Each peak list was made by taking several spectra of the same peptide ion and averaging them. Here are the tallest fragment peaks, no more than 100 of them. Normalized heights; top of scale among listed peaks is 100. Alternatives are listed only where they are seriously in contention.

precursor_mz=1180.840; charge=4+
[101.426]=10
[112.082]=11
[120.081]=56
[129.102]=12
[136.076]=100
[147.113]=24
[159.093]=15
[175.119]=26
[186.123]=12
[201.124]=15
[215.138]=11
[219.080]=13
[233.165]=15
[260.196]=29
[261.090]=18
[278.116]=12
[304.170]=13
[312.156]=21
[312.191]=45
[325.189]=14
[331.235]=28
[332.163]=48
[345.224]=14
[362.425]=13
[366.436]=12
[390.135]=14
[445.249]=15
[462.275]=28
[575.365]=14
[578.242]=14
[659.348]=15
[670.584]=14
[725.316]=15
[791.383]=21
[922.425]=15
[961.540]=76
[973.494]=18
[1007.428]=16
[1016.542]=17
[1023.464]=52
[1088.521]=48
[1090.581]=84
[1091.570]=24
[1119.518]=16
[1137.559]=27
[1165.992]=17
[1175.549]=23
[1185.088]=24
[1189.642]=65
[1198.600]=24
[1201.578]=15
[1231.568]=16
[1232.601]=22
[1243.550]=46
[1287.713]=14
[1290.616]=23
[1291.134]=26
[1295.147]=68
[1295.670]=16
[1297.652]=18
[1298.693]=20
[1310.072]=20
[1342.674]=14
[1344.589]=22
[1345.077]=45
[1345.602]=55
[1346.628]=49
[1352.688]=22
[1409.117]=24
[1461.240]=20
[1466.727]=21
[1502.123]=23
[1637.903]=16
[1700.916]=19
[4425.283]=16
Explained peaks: 136.08 Imm-Y; 1090.58 y(10); 961.54 y(9); 1189.64 y(11); 120.08 Imm-F; 260.20 y(2); 331.24 y(3); 462.28 y(4); 1291.13 b(23)^2 iso1; 1091.57 y(10) iso1; 1198.60 b(10); 147.11 y(1); 1290.62 b(23)^2; 1175.55 b(21)-H2O^2; 1232.60 y(23)-NH3^2; 1352.69 y(12); 1466.73 y(13); 1461.24 b(26)^2; 1700.92 y(15); 1297.65 b(11); 159.09 Imm-W; 922.43 b(16)-NH3^2; 445.25 y(4)-NH3; 575.37 y(5); 129.10 y(1)-H2O
Best hit: LWNGIKDIEEVYLN[Deamidated]GDLEHGAPN[Deamidated]ILN[Deamidated]VSFNYVEGESLIMALK, tentative; alternatively LWN[Deamidated]GIKDIEEVYLN[Deamidated]GDLEHGAPNILN[Deamidated]VSFNYVEGESLIMALK, doubtful; alternatively LWN[Deamidated]GIKDIEEVYLN[Deamidated]GDLEHGAPN[Deamidated]ILNVSFNYVEGESLIMALK, doubtful

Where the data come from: Sample organism: Escherichia coli. The data were collected using HCD fragmentation.